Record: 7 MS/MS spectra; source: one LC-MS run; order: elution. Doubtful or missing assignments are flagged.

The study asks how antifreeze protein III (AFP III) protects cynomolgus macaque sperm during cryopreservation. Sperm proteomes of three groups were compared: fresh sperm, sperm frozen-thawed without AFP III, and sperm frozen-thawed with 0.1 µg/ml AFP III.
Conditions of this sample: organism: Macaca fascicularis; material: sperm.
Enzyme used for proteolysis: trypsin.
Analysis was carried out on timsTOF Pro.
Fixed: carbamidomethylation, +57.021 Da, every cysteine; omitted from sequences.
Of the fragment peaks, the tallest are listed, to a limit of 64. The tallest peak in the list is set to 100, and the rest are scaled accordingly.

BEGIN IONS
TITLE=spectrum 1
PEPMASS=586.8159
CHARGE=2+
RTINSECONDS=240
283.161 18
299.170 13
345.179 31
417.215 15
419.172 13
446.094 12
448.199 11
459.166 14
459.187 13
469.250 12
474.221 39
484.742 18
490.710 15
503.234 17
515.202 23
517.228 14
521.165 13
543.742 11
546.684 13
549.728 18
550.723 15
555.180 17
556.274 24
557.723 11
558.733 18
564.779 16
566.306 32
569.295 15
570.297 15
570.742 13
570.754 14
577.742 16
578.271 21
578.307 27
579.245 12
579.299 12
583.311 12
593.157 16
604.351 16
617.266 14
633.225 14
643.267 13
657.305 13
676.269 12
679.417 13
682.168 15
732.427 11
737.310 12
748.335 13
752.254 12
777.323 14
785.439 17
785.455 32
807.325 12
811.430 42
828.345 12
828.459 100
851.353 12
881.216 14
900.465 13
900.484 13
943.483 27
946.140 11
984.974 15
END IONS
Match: no reliable match

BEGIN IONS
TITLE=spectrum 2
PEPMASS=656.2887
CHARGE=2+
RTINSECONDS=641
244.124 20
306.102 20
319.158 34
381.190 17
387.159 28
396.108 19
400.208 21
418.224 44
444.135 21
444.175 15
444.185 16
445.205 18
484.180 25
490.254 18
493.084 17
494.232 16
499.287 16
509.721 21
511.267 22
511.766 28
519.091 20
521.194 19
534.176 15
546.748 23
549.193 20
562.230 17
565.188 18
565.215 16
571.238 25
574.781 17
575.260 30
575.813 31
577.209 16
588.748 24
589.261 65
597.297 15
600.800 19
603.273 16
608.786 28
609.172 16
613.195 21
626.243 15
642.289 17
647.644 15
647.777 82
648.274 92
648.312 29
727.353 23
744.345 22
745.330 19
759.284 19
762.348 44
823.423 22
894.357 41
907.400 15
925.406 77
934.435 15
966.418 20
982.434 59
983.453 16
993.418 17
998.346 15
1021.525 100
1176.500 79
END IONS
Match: YS[-18.0106]PGYNTEVGDK [uncertain]
Fragment assignments:
319.158,y3
418.224,y4
648.312,y6
762.348,y7
925.406,y8
982.434,y9
387.159,b4
894.357,b8
993.418,b9
244.124,y2-18
400.208,y4-18
744.345,y7-18
745.330,y7-17
907.400,y8-18
647.777,prec-17^2
648.274,prec-17^2 13C

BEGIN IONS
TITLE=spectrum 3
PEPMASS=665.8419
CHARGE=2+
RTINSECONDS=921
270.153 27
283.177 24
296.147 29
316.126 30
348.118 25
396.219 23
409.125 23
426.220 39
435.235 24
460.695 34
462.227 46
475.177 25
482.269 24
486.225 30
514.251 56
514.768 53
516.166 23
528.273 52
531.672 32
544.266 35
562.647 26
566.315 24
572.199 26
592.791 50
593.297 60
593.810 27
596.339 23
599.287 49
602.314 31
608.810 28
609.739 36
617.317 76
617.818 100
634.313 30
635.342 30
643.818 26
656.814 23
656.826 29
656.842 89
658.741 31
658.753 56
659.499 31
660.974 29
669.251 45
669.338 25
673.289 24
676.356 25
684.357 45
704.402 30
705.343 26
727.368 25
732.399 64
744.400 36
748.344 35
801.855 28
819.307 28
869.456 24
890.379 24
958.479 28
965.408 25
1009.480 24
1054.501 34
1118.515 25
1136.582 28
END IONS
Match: PPLSSLHHWEK [secure]
Fragment assignments:
462.227,y3
599.287,y4
1136.582,y9
617.317,y10^2
482.269,b5
732.399,b7
869.456,b8
435.235,b8^2
528.273,b9^2
592.791,b10^2
608.810,y10-17^2
426.220,b8-18^2
704.402,a7
656.842,prec-18^2
635.342,internal-PLSSLH
593.297,b10^2 13C
617.818,y10^2 13C

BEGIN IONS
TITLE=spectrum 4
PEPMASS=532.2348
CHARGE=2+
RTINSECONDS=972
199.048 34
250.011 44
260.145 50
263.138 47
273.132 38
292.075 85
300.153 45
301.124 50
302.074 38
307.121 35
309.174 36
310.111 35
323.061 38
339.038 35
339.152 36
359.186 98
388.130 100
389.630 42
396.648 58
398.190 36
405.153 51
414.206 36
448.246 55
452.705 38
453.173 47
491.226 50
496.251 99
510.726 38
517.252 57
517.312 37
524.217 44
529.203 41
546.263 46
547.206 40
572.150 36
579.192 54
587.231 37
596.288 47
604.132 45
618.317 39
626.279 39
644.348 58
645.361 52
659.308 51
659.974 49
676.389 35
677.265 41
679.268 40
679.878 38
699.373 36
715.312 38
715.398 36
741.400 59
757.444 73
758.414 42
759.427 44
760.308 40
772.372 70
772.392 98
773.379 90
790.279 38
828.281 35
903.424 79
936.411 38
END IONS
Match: CMLYHPDK [secure]
Fragment assignments:
359.186,y3
496.251,y4
659.308,y5
772.392,y6
903.424,y7
292.075,b2
405.153,b3

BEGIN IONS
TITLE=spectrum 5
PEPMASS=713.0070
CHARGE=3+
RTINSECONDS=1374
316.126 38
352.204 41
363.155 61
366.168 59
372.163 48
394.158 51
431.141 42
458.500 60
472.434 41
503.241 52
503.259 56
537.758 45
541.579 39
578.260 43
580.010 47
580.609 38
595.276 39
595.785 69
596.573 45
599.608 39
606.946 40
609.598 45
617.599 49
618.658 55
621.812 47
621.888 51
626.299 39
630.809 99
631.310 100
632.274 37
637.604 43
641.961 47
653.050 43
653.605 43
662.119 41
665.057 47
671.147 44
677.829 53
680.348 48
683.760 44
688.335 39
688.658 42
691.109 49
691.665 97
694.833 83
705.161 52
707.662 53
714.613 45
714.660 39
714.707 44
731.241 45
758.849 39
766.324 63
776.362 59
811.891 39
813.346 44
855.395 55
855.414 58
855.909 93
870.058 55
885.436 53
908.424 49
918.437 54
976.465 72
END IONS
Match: GQELSAYQAPSPPAHSGFHR [favoured]
Fragment assignments:
908.424,y8
503.259,y9^2
630.809,y12^2
694.833,y13^2
776.362,y14^2
811.891,y15^2
855.414,y16^2
976.465,y18^2
537.758,y10-18^2
621.812,y12-18^2
758.849,b15-18^2
631.310,y12^2 13C
855.909,y16^2 13C

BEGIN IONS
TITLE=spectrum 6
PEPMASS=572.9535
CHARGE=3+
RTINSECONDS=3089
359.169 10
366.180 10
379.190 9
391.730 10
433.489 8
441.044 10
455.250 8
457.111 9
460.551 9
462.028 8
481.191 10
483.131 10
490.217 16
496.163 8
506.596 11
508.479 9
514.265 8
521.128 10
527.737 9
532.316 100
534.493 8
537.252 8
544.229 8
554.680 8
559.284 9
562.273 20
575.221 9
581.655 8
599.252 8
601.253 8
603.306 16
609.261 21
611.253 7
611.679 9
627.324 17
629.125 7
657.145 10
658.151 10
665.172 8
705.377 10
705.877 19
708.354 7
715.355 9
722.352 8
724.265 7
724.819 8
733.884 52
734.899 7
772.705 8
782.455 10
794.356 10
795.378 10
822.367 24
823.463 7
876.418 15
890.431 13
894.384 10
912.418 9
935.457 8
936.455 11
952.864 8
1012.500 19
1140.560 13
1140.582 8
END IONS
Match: SYGGVIQDDHIPFLR [secure]
Fragment assignments:
532.316,y4
782.455,y6
391.730,y6^2
1012.500,y8
1140.582,y9
627.324,y10^2
705.377,y12^2
733.884,y13^2
715.355,b13^2
562.273,y9-17^2
559.284,b6-18
527.737,b10-18^2

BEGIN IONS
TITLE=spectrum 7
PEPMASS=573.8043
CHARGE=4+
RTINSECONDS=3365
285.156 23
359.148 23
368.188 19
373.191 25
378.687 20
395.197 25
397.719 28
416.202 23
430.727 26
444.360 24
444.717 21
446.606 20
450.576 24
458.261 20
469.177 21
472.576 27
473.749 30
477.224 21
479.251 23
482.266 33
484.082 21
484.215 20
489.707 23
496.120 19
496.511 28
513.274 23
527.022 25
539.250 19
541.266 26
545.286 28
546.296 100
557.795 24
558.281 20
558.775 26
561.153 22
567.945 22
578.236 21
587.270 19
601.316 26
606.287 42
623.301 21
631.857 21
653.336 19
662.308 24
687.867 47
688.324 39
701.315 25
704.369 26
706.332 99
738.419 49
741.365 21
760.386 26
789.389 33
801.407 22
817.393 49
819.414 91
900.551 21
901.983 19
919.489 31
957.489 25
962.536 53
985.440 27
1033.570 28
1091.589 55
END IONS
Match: FVDKDTIVNAVGASHDIHLLK [probable]
Fragment assignments:
962.536,y8
1033.570,y9
687.867,y13^2
901.983,y17^2
706.332,b6
819.414,b7
587.270,b5-18
688.324,b6-18
801.407,b7-18